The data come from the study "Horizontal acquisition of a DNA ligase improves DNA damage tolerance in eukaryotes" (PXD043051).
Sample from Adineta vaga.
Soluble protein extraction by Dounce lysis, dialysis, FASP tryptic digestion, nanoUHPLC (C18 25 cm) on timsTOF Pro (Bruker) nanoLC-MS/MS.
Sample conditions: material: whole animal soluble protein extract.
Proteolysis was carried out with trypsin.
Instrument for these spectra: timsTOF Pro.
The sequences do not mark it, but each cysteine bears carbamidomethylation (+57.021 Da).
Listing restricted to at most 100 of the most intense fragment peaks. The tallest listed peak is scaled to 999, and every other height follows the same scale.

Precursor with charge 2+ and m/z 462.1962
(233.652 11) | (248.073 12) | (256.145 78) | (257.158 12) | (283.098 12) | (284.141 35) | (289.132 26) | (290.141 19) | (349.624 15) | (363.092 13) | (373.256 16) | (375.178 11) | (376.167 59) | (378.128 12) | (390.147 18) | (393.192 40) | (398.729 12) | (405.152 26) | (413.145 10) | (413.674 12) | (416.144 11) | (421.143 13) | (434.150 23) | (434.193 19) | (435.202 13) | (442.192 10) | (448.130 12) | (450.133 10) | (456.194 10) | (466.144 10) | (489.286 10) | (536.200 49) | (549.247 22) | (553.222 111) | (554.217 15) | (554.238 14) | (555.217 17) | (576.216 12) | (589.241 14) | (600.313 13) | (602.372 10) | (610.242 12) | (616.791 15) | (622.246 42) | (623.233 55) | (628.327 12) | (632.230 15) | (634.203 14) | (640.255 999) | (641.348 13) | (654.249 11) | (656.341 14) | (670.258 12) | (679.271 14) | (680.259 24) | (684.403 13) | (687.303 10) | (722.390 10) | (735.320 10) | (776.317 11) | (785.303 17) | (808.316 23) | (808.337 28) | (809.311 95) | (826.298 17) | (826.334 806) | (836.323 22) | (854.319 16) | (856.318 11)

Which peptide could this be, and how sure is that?
PWSCSMR
Match probability: 98%
Other contenders: nothing close

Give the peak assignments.
mz,ion
256.145,a2
284.141,b2
289.132,y2-NH3
375.178,y3-H2O
376.167,y3-NH3
393.192,y3
413.674,y6^2+
434.150,WSC internal
466.144,SCSM internal
536.200,y4-NH3
553.222,y4
622.246,y5-H2O
623.233,y5-NH3
640.255,y5
809.311,y6-NH3
826.334,y6

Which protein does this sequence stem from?
Peptidase S1 domain-containing protein (BJG266_LOCUS12523, A0A814CDS5, Adineta steineri), residues 51 to 57 (not unique: other genes encoding it, 3).

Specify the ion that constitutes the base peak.
At m/z 640.255 the ion is y5, which denotes the last 5 residues (SCSMR), charge 1+.

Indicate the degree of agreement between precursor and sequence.
Theoretical m/z 462.1967; mass error -1.2 ppm.